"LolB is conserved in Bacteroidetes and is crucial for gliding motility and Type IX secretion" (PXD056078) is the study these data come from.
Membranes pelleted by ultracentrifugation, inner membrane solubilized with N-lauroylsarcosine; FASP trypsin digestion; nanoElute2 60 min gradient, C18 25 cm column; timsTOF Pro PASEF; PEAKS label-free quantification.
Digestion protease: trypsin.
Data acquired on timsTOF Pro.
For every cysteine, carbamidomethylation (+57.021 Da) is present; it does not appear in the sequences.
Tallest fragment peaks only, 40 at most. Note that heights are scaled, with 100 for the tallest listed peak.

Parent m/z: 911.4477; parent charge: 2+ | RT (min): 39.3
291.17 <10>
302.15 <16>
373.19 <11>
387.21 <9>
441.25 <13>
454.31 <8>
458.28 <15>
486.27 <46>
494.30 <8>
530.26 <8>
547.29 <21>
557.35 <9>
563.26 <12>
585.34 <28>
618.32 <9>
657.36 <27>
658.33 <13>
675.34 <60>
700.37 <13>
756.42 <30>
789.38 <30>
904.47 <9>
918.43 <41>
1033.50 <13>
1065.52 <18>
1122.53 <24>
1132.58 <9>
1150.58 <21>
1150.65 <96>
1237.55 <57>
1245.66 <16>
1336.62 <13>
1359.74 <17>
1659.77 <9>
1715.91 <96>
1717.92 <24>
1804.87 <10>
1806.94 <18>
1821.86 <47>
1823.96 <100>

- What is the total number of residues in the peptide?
  A total of 18 residues.

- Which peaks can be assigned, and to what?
  291.17,y_3
618.32,y_6
789.38,y_8
918.43,y_9
1065.52,y_10
1122.53,y_11
1237.55,y_12
1336.62,y_13
302.15,b_3
373.19,b_4
486.27,b_5
585.34,b_6
700.37,b_7
904.47,b_9
1033.50,b_10
458.28,a_5

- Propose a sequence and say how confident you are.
  MAVALVDGFEGNNNVGSK [confident]

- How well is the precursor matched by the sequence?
  Referenced to the computed m/z of 911.4436, the error is +4.5 ppm.

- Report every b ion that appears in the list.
  b3, b4, b5, b6, b7, b9 and b10.